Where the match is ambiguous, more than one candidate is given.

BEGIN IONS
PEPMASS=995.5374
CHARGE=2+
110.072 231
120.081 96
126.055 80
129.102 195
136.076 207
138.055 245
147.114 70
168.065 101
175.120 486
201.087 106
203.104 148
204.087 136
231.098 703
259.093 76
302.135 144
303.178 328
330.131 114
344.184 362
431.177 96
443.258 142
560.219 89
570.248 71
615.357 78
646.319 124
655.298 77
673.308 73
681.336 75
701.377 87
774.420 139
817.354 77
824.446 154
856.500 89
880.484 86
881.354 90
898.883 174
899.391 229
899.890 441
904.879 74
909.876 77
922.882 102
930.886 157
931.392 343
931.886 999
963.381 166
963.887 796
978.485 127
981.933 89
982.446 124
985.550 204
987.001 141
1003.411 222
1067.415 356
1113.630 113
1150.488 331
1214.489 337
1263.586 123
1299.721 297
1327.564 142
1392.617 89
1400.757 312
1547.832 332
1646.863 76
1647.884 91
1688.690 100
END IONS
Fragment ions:
120.081	imm. F
175.120	y_1
203.104	a_2
231.098	b_2
344.184	b_3
443.258	b_4
615.357	y_6
774.420	y_14(2+)
856.500	y_8
880.484	y_16(2+)
985.550	y_9
987.001	parent-NH3(2+)
1113.630	y_10
1299.721	y_12
1400.757	y_13
1547.832	y_14
1646.863	y_15
Sequences that fit:
  TEIVFTGEKEQLAQAVAR (prob. 99%)
Modified residues: none
Elemental formula: C87H144N24O29
Calculated mass: 1989.0531 Da
Bond coverage: 10 of 17
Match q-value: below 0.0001
Species: Homo sapiens
Order not shown by the fragments: T1-E2, G7-E8, Q11-L12, A13-A17

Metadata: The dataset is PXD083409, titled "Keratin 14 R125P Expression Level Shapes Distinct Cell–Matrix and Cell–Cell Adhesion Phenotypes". Source organism: Homo sapiens. Recorded for this sample: material: integrin adhesion complexes from keratinocytes; time: 72 h culture; extract: DTBP-crosslinked integrin adhesion complex isolation, in-gel trypsin digestion. Proteolysis was carried out with trypsin. The instrument in this experiment was Q Exactive HF.